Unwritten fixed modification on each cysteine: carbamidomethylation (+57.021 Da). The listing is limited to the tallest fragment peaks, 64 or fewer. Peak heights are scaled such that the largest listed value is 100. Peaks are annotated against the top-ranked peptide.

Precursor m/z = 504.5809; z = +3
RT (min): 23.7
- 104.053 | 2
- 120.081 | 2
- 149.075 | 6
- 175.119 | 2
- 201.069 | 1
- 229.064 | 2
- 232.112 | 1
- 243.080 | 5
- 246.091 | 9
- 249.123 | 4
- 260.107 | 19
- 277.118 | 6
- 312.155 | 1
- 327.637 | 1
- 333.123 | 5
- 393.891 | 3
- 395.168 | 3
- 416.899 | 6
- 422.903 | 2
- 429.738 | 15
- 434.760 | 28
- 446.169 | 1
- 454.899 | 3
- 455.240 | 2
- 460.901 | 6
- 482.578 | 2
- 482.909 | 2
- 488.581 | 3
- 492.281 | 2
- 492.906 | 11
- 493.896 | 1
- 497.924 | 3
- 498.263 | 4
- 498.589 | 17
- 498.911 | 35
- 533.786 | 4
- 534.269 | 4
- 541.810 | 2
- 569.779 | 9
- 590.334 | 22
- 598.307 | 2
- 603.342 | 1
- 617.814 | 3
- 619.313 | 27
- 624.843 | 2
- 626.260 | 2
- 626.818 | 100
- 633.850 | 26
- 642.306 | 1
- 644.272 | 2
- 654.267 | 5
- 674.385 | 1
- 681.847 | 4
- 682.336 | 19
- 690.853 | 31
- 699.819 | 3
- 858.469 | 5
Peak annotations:
- imm M, 104.053
- y1, 175.119
- a2, 232.112
- b2-NH3, 243.080
- b2, 260.107
- b6++, 327.637
- int(GEAH), 395.168
- y8++, 429.738
- b4, 446.169
- y13+++, 460.901
- y9++, 498.263
- y10++, 533.786
- y11++, 598.307
- y5, 603.342
- y12-H2O++, 617.814
- y12++, 626.818
- b6, 654.267
- y6, 674.385
- y13-H2O++, 681.847
- y13-NH3++, 682.336
- y13++, 690.853
- y8, 858.469
Proposed sequence: MQGEAHPSASLIDR
Reliability: 0.99
Other candidates: -
PTMs: none | Error: +0.7 ppm | Matched intensity: 48% | Order not shown by the fragments: P7-S8, S10-D13

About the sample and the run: Sample details: run type: standard. Which fragmentation method? HCD. The sample consists of synthetic peptides.